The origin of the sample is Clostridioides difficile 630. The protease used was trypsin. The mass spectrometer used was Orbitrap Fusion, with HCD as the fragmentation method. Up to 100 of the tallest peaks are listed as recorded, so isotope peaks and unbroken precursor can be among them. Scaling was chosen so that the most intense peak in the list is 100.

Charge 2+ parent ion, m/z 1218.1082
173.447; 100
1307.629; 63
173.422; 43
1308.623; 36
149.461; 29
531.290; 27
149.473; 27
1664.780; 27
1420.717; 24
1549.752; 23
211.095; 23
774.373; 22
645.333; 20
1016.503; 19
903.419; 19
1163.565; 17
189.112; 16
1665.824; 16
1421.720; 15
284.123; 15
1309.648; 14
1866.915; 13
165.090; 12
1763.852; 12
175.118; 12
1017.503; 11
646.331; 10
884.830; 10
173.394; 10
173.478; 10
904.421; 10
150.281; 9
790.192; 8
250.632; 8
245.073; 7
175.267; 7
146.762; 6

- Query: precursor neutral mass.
  The expression (m/z − 1.00728) × 2 evaluates to 2434.202 Da.

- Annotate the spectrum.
  175.12 = y1 +R | 531.29 = y5 | 645.33 = y6 +N | 774.37 = y7 +E | 903.42 = y8 +E | 1016.50 = y9 +L | 1163.57 = y10 +F | 1307.63 = y12 +GS | 1420.72 = y13 +L | 1549.75 = y14 +E | 1664.78 = y15 +D | 1763.85 = y16 +V | 646.33 = y6+i | 904.42 = y8+i | 1017.50 = y9+i | 1308.62 = y12+i | 1421.72 = y13+i

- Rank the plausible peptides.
  GIVDSVTVDELGSFLEENPSTAR
Probability correct: 0.90

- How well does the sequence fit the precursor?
  Calculation gives m/z 1218.1005, hence an error of +6.4 ppm.

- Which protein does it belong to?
  DNA gyrase subunit B (gyrB, Q18C89), residues 347 to 369.

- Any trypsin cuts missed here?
  No missed sites.